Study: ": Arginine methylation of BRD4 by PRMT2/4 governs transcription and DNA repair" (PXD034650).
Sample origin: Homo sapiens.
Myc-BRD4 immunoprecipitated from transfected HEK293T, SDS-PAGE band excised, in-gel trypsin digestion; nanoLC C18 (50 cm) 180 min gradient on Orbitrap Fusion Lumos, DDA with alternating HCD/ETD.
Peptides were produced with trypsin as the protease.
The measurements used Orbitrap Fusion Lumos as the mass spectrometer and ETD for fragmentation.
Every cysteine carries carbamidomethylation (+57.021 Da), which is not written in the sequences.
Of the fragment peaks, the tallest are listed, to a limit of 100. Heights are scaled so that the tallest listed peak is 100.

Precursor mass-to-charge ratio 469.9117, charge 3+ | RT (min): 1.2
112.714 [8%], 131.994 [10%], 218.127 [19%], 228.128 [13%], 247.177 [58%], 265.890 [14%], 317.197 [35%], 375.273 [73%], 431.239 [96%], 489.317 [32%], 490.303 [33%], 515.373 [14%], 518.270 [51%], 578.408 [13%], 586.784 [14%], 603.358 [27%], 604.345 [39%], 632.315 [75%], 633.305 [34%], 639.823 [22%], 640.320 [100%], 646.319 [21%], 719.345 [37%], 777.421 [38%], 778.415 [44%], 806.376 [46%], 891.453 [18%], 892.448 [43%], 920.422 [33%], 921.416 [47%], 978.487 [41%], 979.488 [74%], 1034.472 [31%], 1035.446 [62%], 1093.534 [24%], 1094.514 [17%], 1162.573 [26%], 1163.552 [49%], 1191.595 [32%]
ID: TKKNNSSNSNVSK
Chance of being right: 99%
Next best: -
Molecular formula: C55H98N20O23; Monoisotopic mass: 1406.7114 Da; Matched intensity: 54%; Bonds covered: 11 of 12; Protein match: Bromodomain-containing protein 4 (BRD4, O60885); Residues: 573-585; Taxon: Homo sapiens; Measured neutral mass: 1406.713 Da; Stretches of unproven order: T1-K2
What each peak is:
z2 218.127
c2 247.177
z3 317.197
c3 375.273
z4 431.239
c4 489.317
z5 518.270
c5 603.358
z6 632.315
c12²⁺ 639.823
z7 719.345
c7 777.421
z8 806.376
c8 891.453
z9 920.422
c9 978.487
z10 1034.472
z11 1162.573
c11 1191.595